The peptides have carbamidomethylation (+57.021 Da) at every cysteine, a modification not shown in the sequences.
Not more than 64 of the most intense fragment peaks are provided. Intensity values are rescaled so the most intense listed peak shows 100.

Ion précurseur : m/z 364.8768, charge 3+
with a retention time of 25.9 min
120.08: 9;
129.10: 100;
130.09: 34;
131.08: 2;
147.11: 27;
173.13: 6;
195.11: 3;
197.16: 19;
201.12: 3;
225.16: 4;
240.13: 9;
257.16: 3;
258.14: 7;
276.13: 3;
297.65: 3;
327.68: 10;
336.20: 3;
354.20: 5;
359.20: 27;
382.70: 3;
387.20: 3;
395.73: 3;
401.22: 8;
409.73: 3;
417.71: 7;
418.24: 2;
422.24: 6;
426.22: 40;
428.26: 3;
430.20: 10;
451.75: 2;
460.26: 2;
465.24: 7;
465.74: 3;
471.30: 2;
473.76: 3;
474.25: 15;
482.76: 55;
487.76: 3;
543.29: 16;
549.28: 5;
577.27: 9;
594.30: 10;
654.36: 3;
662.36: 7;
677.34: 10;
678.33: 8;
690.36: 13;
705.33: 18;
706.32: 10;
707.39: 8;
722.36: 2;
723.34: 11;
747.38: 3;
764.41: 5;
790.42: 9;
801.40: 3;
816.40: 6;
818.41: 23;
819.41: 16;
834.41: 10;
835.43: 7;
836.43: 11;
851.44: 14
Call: KLSARDFQK
Confidence: 0.99
Molecular formula: C48H81N15O14; Mass error: -0.2 ppm; Cleavages seen: 6 of 8; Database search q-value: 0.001; Observed mass: 1091.609 Da; Residues whose order the peaks leave open: A4-D6
Assignments: 120.08: Imm-F; 129.10: y1-H2O; 130.09: y1-NH3; 147.11: y1; 173.13: int LS-CO; 201.12: int LS; 225.16: b2-NH3; 257.16: y2-H2O; 258.14: y2-NH3; 276.13: int FQ; 327.68: b6-NH3^2; 336.20: b6^2; 359.20: precursor-NH3^3; 382.70: y6^2; 401.22: b7-NH3^2; 409.73: b7^2; 417.71: y7-NH3^2; 422.24: y3; 426.22: y7^2; 428.26: int LSAR; 430.20: int SARD; 465.24: b8-NH3^2; 473.76: b8^2; 474.25: y8-NH3^2; 482.76: y8^2; 654.36: b6-NH3; 747.38: y6-NH3; 764.41: y6; 834.41: y7-NH3; 851.44: y7

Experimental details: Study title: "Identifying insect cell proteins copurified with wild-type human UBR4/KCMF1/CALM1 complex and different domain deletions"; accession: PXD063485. Sample origin: Trichoplusia ni. The sample: strain: High Five cells; material: purified recombinant human UBR4/KCMF1/CALM1 complex with copurified insect proteins; extract: HisTrap affinity and size-exclusion purification. Proteolytic enzyme: trypsin. Fragment spectra were generated by HCD and measured on Orbitrap Exploris 480.